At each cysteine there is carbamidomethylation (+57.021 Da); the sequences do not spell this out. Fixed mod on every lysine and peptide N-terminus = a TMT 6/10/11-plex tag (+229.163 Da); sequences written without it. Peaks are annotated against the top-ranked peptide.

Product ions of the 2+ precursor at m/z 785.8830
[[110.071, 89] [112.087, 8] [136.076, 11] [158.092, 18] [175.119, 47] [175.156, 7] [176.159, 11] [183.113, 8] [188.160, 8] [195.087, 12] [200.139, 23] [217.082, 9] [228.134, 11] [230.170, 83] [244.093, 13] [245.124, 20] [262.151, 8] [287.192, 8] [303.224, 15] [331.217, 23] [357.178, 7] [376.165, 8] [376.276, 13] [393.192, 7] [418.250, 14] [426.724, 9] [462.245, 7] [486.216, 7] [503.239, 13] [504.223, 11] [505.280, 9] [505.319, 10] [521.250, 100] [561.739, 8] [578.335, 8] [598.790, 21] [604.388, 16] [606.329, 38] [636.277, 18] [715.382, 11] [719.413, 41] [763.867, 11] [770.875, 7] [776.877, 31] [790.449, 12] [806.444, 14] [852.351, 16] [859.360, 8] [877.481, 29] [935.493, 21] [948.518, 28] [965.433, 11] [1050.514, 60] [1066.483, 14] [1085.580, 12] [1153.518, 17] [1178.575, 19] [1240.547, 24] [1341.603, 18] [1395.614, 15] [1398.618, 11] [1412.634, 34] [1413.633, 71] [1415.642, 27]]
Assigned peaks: 112.087 -> immonium R-NH3; 158.092 -> y1-NH3; 175.119 -> y1; 217.082 -> internal SE; 230.170 -> intact tag; 244.093 -> internal DQ; 245.124 -> y2-NH3; 262.151 -> y2; 303.224 -> a1; 331.217 -> b1; 376.165 -> y3-NH3; 393.192 -> y3; 418.250 -> b2; 503.239 -> y4-H2O; 504.223 -> y4-NH3; 505.280 -> b3; 521.250 -> y4; 578.335 -> a4; 606.329 -> b4; 636.277 -> y5; 719.413 -> b5; 776.877 -> prec-H2O++; 806.444 -> b6; 852.351 -> y7; 935.493 -> b7; 965.433 -> y8; 1050.514 -> b8; 1066.483 -> y9; 1153.518 -> y10; 1178.575 -> b9; 1240.547 -> y11
Matches:
- TSSTLSEDQMSR [very high]
PTMs: only the fixed ones
Formula: C59[13C]4H108N17[15N]O26S
Calculated monoisotopic mass: 1569.7507 Da
Explained intensity: 56%
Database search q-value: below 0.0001
Protein's organism: Homo sapiens
Order taken from the database: none

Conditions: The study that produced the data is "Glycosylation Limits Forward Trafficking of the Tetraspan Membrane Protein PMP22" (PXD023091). Taxonomy: Homo sapiens. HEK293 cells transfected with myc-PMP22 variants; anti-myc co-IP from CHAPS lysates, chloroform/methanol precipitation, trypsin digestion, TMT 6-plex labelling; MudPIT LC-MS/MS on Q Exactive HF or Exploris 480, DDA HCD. Conditions of this sample: strain: HEK293; material: cell lysate; treatment: anti-myc co-immunoprecipitation (PMP22 bait); extract: anti-myc immunoprecipitate; method: TMT 6-plex, MudPIT LC-MS/MS. Peptides were generated by digestion with trypsin. Fragmentation mode: HCD.